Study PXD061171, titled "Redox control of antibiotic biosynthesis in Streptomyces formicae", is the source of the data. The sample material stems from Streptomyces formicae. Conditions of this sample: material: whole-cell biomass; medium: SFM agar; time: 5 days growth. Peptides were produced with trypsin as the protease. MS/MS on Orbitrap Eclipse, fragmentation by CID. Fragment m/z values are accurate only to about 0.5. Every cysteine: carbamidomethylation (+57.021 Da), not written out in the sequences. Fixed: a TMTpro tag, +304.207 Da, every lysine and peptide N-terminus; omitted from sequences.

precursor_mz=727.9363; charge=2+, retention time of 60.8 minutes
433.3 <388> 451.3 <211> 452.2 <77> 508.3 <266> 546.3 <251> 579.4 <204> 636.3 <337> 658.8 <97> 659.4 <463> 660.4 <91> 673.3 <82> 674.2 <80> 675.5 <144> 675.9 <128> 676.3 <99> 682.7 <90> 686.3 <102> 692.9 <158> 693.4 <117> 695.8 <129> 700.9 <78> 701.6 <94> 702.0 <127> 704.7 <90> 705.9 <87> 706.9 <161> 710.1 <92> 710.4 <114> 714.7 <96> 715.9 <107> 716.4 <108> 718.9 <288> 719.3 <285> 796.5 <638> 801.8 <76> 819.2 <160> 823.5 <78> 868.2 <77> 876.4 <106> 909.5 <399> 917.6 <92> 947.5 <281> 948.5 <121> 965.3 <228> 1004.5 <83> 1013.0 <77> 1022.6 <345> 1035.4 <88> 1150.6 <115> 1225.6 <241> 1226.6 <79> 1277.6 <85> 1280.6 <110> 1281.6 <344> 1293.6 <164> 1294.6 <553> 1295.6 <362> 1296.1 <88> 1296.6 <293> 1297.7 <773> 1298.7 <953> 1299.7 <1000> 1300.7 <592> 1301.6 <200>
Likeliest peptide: QLLCGAGK (99%)
Mods: only the fixed ones
Monoisotopic mass: 1453.8572 Da
Precursor mass error: +0.6 ppm
Share of listed intensity explained: 32%
Cleavages seen: 7 of 7
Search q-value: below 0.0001
Source protein: Pup--protein ligase (pafA, A0ABY3WNA6)
Residues: 149-156
Protein's organism: Streptomyces formicae
Neutral mass: 1453.858 Da
Matched peaks: 451.3 is y1; 508.3 is y2; 579.4 is y3; 636.3 is y4; 796.5 is y5; 909.5 is y6; 1022.6 is y7; 433.3 is b1; 546.3 is b2; 659.4 is b3; 876.4 is b5; 947.5 is b6; 1004.5 is b7; 718.9 is parent-H2O²⁺; 452.2 is y1+i; 660.4 is b3+i; 948.5 is b6+i